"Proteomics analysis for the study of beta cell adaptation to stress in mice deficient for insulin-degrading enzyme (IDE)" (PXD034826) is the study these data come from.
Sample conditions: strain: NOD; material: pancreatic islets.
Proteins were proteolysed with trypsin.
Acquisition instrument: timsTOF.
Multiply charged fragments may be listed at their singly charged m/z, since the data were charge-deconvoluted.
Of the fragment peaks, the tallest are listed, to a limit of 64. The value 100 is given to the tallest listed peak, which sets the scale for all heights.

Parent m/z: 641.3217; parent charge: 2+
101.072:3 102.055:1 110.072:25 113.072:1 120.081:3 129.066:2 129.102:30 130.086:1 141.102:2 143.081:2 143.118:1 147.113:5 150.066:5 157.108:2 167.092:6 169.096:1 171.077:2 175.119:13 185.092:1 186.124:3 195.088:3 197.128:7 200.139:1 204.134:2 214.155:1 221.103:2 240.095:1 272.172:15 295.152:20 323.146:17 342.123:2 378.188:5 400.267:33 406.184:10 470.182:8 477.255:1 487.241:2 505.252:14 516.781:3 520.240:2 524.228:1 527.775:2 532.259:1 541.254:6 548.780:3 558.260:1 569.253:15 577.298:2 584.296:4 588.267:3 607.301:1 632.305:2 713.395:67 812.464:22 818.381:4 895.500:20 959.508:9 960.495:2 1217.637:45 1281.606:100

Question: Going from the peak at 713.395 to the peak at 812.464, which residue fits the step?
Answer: A residue mass of 99.068, that of valine (V), matches the observed gap of 99.069.

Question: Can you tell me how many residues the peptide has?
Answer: 12 residues long.

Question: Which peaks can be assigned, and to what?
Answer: 101.07 a2; 110.07 imm H; 129.07 b2; 157.11 y1-H2O; 167.09 internal-GH-CO; 175.12 y1; 195.09 internal-GH; 197.13 internal-VP; 272.17 y2; 295.15 a4; 323.15 b4; 342.12 internal-GHM[+15.9949]; 400.27 y3; 406.18 b5-CH4SO; 470.18 b5; 505.25 b6-CH4SO; 516.78 y9-CH4SO^2; 541.25 a6; 548.78 y9^2; 569.25 b6; 577.30 y10^2; 713.40 y6; 812.46 y7; 818.38 b9-CH4SO; 895.50 y8-CH4SO; 959.51 y8

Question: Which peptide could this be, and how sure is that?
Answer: GAGHM[+15.9949]VPTDKPR
How sure: 0.99

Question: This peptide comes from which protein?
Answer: Lysosomal protective protein (Ctsa, P16675), residues 448 to 459.

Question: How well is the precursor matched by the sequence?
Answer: m/z calculated: 641.3221. Resulting error: -0.6 ppm.

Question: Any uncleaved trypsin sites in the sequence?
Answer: No.